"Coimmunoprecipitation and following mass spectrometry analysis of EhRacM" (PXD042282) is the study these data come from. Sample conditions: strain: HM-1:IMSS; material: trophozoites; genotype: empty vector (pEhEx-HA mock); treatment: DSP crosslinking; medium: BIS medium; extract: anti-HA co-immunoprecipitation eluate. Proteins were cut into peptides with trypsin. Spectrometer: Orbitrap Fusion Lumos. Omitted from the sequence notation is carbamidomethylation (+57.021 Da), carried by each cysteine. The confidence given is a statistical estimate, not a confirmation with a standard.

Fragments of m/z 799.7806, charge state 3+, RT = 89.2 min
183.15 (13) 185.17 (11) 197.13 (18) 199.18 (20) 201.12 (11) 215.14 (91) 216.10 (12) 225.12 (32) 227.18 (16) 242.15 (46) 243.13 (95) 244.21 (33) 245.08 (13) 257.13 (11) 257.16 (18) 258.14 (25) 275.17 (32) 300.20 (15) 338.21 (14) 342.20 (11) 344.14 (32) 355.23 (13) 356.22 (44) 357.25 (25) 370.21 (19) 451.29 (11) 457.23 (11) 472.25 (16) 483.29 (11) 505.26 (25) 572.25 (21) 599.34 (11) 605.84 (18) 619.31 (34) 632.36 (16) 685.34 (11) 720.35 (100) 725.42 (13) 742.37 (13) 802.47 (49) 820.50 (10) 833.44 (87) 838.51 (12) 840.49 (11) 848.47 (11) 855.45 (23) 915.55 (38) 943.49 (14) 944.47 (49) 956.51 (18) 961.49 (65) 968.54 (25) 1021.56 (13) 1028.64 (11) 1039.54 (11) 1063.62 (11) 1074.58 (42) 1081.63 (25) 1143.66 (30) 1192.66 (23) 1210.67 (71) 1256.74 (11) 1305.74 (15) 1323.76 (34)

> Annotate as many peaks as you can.
y2 +QK (275.17), y4 +TE (505.26), y5 +N (619.31), y6 +T (720.35), y7 +L (833.44), y8 +Q (961.49), y9 +I (1074.58), y17++ (1021.56), b2 +EL (243.13), b3 +I (356.22), b6 +IQQ (725.42), b9 +LKD (1081.63), b10 +E (1210.67), b10++ (605.84), b11 +I (1323.76), y2-H2O (257.16), y2-NH3 (258.14), y8-H2O (943.49), y8-NH3 (944.47), y8-H2O++ (472.25), y16-NH3++ (956.51), b2-H2O (225.12), b3-H2O (338.21), b4-H2O (451.29), b7-H2O (820.50), b9-H2O (1063.62), b10-H2O (1192.66), b11-H2O (1305.74), a2 (215.14), internal-LI-CO (199.18), internal-TN (216.10), internal-LI (227.18), internal-IQ (242.15), internal-DE (245.08), internal-QQ (257.13), internal-IIQ (355.23), internal-IQQ (370.21), internal-IIQQ (483.29)

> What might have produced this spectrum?
ELIIQQLKDEIIQLTNTEQK, 99%

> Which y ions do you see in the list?
y2, y4, y5, y6, y7, y8, y9 and y17.